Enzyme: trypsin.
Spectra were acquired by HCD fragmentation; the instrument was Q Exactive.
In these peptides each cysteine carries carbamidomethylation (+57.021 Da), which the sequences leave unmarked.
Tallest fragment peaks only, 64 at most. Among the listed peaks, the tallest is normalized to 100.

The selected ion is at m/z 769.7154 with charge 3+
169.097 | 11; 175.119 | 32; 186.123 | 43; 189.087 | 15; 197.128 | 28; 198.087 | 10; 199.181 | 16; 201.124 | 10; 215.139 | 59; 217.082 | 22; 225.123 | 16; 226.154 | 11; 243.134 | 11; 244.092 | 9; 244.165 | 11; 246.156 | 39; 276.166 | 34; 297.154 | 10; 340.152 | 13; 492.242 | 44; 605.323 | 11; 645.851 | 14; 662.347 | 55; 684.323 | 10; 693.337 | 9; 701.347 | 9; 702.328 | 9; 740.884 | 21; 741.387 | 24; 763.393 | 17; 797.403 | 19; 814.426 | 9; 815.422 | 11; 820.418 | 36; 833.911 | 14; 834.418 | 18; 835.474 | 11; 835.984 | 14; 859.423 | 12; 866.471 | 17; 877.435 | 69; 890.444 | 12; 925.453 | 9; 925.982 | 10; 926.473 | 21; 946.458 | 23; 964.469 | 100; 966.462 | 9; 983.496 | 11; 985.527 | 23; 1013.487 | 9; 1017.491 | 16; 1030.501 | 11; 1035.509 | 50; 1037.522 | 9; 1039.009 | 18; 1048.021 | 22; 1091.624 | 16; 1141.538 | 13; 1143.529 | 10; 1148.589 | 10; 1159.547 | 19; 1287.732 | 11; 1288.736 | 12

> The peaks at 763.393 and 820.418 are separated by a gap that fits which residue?
Spacing 57.025 -> glycine (G), residue mass 57.021.

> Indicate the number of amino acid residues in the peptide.
22 residues in total.

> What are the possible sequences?
1) ELDTDKLQSELASGGTGISETR | confident

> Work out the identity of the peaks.
y1: 175.12
y2: 276.17
y4: 492.24
y5: 605.32
y6: 662.35
y7: 763.39
y8: 820.42
y9: 877.44
y10: 964.47
y11: 1035.51
y12: 1148.59
b2: 243.13
b6: 702.33
b7: 815.42
b9: 1030.50
b10: 1159.55
y9-18: 859.42
y10-18: 946.46
y11-18: 1017.49
b2-18: 225.12
b3-18: 340.15
b6-18: 684.32
b7-18: 797.40
b8-18: 925.45
b9-17: 1013.49
b10-18: 1141.54
a2: 215.14
internal DT-28: 189.09
internal IS: 201.12
internal DT: 217.08

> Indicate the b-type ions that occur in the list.
b2, b6, b7, b9 and b10.

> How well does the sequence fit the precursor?
With a calculated m/z of 769.7152, the error comes to +0.3 ppm.

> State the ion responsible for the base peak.
What appears at m/z 964.469 is y10, namely the last 10 residues (SGGTGISETR), charge 1+.